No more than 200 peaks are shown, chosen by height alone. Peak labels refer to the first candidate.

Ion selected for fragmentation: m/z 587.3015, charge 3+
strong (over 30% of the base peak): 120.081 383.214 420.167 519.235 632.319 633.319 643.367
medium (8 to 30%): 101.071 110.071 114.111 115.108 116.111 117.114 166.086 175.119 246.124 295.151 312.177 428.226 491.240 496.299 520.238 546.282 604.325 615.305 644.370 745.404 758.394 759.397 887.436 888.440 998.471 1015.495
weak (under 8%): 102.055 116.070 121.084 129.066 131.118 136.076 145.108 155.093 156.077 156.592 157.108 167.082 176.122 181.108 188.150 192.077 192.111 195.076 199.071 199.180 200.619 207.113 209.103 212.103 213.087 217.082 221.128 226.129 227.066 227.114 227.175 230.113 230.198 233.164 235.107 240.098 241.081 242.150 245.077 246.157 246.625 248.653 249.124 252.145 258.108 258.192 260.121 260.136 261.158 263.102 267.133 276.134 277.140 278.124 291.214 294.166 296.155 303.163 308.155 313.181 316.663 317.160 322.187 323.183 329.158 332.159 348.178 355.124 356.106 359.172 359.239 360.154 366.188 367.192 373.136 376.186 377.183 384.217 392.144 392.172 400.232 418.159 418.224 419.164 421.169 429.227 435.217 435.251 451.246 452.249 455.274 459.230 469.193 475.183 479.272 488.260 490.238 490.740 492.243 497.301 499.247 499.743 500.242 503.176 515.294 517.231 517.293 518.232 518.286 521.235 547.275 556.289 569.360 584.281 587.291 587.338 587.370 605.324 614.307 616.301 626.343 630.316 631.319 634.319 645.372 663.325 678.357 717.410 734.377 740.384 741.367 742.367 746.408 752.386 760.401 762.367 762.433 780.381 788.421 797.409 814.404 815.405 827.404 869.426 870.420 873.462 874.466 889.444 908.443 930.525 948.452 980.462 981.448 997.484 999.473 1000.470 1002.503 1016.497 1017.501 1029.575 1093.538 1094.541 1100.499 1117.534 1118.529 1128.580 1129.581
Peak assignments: y1 +R (175.12), y2 +H (312.18), y2²⁺ (156.59), y3 +A (383.21), y3²⁺ (192.11), y4 +L (496.30), y4²⁺ (248.65), y5 +F (643.37), y5²⁺ (322.19), y6 +D (758.39), y7 +E (887.44), y8 +Q (1015.50), y9 +L (1128.58), b1 +(+144.10)-D (260.14), b2 +C(+57.02) (420.17), b3 +V (519.24), b4 +L (632.32), b5 +L (745.40), b6 +Q (873.46), b7 +E (1002.50), b8 +D (1117.53), y1-H2O (157.11), y2-H2O (294.17), y2-NH3 (295.15), y3-NH3 (366.19), y4-NH3 (479.27), y5-NH3 (626.34), y6-H2O (740.38), y6-NH3 (741.37), y7-H2O (869.43), y7-H2O²⁺ (435.22), y8-H2O (997.48), y8-NH3 (998.47), y8-H2O²⁺ (499.25), b4-H2O (614.31), b8-NH3 (1100.50), a2 (392.17), a3 (491.24), a4 (604.33), a5 (717.41), int AH-CO (181.11), int LL-CO (199.18), int AH (209.10), int ED-CO (217.08), int ED-H2O (227.07), int LL (227.18), int QE-CO (230.11), int FL-CO (233.16), int DF-CO (235.11), int QE-H2O (240.10), int LQ (242.15), int ED (245.08), int QE (258.11), int FL (261.16), int DF (263.10), int QED-H2O (355.12), int QED (373.14), int DFL (376.19), int EDF (392.14), imm. Q (101.07), imm. E (102.06), imm. H (110.07), imm. F (120.08), tag ion (145.11), tag reporter (114.11), tag reporter (115.11), tag reporter (116.11), tag reporter (117.11), imm. F isotope (121.08), y1 isotope (176.12), y2-NH3 isotope (296.16), y2 isotope (313.18), y3-NH3 isotope (367.19), y3 isotope (384.22), b2 isotope (421.17), a3 isotope (492.24), y4 isotope (497.30), b3 isotope (520.24), a4 isotope (605.32), b4 isotope (633.32), b4 2nd isotope (634.32), y5 isotope (644.37), y5 2nd isotope (645.37), y6-NH3 isotope (742.37), b5 isotope (746.41), y6 isotope (759.40), y6 2nd isotope (760.40), b6 isotope (874.47), y7 isotope (888.44), y7 2nd isotope (889.44), y8-NH3 isotope (999.47), y8-NH3 2nd isotope (1000.47), y8 isotope (1016.50), y8 2nd isotope (1017.50), b8 isotope (1118.53), y9 isotope (1129.58)
Matches: {"(+144.10)-DC(+57.02)VLLQEDFLAHR": 0.99}
Explained intensity: 77%
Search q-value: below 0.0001
From protein: Uncharacterized protein KIAA2013 (Kiaa2013, Q91X21)
Residues: 184-196
Species: Mus musculus
Observed mass: 1758.883 Da

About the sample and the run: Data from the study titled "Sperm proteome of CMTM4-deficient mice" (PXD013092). The sample was sourced from Mus musculus. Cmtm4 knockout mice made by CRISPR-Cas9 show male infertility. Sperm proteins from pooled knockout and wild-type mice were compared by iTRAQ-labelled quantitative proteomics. Recorded for this sample: material: sperm; itraq mix: Cmtm4 knockout and wild type. The proteins had been digested by trypsin. Instrument | Q Exactive.